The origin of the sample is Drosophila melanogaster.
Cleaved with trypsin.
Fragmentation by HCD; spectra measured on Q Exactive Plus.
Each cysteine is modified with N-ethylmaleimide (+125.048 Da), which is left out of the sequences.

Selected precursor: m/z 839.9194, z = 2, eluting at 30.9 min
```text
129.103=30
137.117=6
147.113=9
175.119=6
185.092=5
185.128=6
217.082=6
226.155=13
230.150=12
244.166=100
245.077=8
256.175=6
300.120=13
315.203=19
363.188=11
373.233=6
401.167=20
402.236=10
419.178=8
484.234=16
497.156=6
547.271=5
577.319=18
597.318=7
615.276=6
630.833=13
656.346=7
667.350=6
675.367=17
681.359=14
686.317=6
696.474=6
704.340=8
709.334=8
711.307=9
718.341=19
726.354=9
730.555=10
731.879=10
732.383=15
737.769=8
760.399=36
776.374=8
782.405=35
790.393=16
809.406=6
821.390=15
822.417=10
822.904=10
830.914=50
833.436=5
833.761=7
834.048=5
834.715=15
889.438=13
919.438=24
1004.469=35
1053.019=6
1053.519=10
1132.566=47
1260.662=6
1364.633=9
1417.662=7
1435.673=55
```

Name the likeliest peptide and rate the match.
DTTTKKDEPNFSAPK
ID confidence: 99%

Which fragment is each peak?
244.166 (y2), 1435.673 (b13), 830.914 (p-H2O 2+), 1132.566 (y10), 760.399 (y7), 1004.469 (y9), 782.405 (y14 2+), 129.103 (y1-H2O), 919.438 (b8), 401.167 (b4-H2O), 718.341 (b13 2+), 315.203 (y3), 675.367 (b6), 790.393 (b7), 732.383 (y13 2+ iso1), 681.359 (y12 2+), 226.155 (y2-H2O), 300.120 (b3-H2O), 630.833 (y11 2+), 889.438 (y8), 230.150 (int. TK), 731.879 (y13 2+), 402.236 (y4), 147.113 (y1), 1364.633 (b12), 245.077 (int. DE), 419.178 (b4), 709.334 (b13-H2O 2+), 1417.662 (b13-H2O), 1260.662 (y11), 217.082 (b2), 547.271 (b5)

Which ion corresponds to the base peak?
m/z 244.166 represents y2, namely the last 2 residues (PK), charge 1+.

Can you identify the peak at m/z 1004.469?
Peak m/z 1004.469 -> y9: the last 9 residues (DEPNFSAPK), charge 1+.

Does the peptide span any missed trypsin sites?
2, after K5 and K6.

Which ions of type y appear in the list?
y1, y2, y3, y4, y7, y8, y9, y10, y11, y12, y13 and y14.